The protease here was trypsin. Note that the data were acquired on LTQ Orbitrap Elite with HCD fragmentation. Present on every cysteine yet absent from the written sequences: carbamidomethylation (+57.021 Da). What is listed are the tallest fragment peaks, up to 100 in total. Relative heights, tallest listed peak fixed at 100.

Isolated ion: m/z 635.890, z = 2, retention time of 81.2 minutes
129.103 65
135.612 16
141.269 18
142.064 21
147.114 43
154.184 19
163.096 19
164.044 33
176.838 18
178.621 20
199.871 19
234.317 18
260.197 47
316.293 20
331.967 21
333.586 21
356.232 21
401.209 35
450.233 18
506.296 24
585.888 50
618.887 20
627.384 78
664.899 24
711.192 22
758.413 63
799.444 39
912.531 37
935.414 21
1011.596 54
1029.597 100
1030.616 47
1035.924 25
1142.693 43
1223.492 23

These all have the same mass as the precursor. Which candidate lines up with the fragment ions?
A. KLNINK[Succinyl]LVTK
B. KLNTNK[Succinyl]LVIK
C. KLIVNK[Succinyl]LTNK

KLNTNK[Succinyl]LVIK, option B.

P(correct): 0.99
Interpreted peaks: 1029.597 y8, 627.384 prec-NH3 2+, 129.103 y1-H2O, 1011.596 b8, 260.197 y2, 1142.693 y9, 147.114 y1, 799.444 b6, 912.531 b7, 506.296 b8 2+, 356.232 b3